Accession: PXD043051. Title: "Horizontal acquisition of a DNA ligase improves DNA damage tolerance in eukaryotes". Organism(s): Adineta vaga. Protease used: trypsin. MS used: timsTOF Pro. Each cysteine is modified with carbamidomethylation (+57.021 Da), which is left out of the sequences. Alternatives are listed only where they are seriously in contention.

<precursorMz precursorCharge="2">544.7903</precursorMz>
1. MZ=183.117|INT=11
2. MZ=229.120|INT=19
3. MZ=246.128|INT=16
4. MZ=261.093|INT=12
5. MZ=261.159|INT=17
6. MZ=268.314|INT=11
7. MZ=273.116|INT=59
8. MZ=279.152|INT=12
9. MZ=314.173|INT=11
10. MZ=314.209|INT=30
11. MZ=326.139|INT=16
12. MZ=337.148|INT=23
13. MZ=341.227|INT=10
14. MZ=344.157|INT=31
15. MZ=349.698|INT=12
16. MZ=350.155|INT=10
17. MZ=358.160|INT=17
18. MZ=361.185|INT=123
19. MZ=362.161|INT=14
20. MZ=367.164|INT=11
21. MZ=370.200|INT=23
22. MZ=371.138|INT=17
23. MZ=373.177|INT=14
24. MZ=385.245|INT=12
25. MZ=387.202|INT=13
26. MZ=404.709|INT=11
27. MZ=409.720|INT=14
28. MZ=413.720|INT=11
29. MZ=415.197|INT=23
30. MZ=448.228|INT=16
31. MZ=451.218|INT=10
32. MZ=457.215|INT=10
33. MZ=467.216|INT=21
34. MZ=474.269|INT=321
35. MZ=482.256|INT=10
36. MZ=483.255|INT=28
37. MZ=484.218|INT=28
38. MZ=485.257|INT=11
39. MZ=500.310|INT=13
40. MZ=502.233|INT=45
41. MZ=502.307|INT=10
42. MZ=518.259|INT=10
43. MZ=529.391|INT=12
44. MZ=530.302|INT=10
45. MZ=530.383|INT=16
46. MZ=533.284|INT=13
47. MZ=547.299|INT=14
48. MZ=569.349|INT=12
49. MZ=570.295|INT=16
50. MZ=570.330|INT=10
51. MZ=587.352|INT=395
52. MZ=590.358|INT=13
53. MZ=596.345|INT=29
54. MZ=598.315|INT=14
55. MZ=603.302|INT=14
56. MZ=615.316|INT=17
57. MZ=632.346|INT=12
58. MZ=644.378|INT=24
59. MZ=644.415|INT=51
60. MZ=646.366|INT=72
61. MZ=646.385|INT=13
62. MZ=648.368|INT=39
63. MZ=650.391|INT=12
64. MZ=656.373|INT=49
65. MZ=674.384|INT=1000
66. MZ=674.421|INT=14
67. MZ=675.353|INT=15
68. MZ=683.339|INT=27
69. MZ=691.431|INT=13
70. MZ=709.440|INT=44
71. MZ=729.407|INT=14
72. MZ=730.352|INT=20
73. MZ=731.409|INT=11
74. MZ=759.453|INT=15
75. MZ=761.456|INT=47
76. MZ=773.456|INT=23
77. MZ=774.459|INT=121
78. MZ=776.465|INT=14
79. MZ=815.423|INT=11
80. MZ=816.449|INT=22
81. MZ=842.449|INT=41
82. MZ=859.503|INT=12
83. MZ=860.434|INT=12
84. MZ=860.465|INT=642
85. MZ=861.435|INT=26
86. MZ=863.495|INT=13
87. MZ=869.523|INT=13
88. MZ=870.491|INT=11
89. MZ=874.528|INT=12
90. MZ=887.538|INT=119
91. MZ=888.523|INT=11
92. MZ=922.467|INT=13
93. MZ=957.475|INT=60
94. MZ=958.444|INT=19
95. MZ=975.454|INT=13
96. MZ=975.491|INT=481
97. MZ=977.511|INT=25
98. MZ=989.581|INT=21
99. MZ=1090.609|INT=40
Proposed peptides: {"IDWSLIADR": "99%"}
Modified residues: none
Formula: C49H77N13O15
Monoisotopic mass: 1087.5662 Da
Error: -0.1 ppm
Share of listed intensity explained: 68%
Bonds covered: 6 of 8
Observed mass: 1087.566 Da
Peak annotations:
361.185 y3
474.269 y4
587.352 y5
674.384 y6
860.465 y7
975.491 y8
229.120 b2
415.197 b3
502.233 b4
615.316 b5
273.116 y2-NH3
344.157 y3-NH3
569.349 y5-H2O
570.330 y5-NH3
656.373 y6-H2O
842.449 y7-H2O
957.475 y8-H2O
484.218 b4-H2O
387.202 a3
314.209 int(SLI)
385.245 int(SLIA)